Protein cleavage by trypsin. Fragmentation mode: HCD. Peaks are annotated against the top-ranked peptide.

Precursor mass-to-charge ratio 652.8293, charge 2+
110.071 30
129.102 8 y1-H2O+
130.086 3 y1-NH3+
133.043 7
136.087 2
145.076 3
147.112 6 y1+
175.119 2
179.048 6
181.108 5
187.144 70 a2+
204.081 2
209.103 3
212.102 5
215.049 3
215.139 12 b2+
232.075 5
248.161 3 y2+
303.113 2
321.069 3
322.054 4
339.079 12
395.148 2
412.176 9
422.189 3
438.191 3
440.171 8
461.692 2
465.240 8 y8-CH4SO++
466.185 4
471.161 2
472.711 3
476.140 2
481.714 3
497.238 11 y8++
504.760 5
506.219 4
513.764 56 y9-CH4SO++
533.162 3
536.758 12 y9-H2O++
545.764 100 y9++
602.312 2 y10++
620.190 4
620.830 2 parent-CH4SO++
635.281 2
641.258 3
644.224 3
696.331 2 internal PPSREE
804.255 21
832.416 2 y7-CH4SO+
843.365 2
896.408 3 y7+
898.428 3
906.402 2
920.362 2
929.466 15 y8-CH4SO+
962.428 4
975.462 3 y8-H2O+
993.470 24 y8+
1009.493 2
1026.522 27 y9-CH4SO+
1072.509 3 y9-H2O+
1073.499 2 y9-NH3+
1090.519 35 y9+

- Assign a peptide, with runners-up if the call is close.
  TLPPSREEM[+15.9949]TK (confidence 99%)

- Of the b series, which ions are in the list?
  b2.

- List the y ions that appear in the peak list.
  y1, y2, y7, y8, y9 and y10.

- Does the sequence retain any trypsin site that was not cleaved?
  Yes; the enzyme missed 1, after R6.